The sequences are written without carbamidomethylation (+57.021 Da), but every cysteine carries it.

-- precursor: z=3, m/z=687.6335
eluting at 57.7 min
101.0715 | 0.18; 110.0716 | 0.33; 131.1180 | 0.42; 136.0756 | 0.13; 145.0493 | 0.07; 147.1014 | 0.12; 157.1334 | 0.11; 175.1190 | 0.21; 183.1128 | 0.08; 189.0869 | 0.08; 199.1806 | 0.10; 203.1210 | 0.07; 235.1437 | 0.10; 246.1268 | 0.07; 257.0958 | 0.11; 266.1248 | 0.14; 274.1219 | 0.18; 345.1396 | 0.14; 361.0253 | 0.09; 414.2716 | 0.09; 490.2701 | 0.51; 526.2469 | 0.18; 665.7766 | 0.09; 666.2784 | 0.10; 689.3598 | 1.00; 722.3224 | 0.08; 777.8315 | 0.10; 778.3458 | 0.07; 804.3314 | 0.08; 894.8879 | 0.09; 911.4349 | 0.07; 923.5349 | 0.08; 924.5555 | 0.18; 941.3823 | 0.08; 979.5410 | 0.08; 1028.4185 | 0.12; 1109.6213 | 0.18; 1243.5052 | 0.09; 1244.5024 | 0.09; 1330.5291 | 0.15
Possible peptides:
1. LCSEQLSSQSHYDYGMR - 99%
PTMs: only the fixed ones; Chemical formula: C85H129N25O31S2; Calculated monoisotopic mass: 2059.8728 Da; Error: +2.9 ppm; Matched intensity: 38%; Cleavages seen: 9 of 16; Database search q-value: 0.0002; From protein: Dynein axonemal heavy chain 7 (CHLRE_05g244250v5, A0A2K3DSC5); Taxon: Chlamydomonas reinhardtii; Residues the ladder does not order: L1-C2, S3-Q5, S8-Q9, Y12-D13, Y14-M16
What each peak is: 110.0716 immonium H; 175.1190 y1; 101.0715 immonium Q; 274.1219 b2; 526.2469 y4; 1330.5291 y11; 345.1396 internal-SEQ; 136.0756 immonium Y; 1028.4185 y8; 777.8315 y13-NH3²⁺; 666.2784 y11²⁺ 13C; 665.7766 y11²⁺; 1244.5024 y10 13C; 1243.5052 y10; 722.3224 y12²⁺; 941.3823 y7; 804.3314 y6; 246.1268 a2

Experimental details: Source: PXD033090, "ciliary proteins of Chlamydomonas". Sampled organism(s): Chlamydomonas reinhardtii. The sample: strain: 21gr (CC-1690, mt+); genotype: wild type; material: cilia. Digestion enzyme: trypsin. MS/MS on Q Exactive HF, fragmentation by HCD.